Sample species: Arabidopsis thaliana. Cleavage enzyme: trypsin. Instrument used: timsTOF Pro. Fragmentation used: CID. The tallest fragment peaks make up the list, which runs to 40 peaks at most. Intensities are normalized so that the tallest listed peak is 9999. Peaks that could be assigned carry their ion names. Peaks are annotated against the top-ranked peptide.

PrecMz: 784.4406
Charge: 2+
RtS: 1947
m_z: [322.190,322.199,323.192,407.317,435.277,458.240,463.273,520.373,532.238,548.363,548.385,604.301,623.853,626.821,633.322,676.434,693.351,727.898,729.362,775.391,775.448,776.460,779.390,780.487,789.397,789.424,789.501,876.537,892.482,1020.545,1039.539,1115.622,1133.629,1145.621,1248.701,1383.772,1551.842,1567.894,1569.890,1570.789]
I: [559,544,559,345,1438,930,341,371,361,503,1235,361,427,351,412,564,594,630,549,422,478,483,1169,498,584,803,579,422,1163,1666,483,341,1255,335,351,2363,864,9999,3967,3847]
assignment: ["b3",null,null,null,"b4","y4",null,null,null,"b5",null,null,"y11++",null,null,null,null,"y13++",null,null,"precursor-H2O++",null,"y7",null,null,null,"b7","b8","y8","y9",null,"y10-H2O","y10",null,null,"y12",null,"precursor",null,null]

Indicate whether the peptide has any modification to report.
No reportable modification.

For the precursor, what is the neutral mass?
First m/z − 1.00728, then × 2: 1566.867 Da.

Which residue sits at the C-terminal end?
Arginine, written R.

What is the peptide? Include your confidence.
#1 LAHLLQLSPHPEGR	99%

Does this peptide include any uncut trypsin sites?
No, none.

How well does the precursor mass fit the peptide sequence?
From the calculated m/z, 784.4388, an error of +2.3 ppm follows.

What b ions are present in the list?
b3, b4, b5, b7 and b8.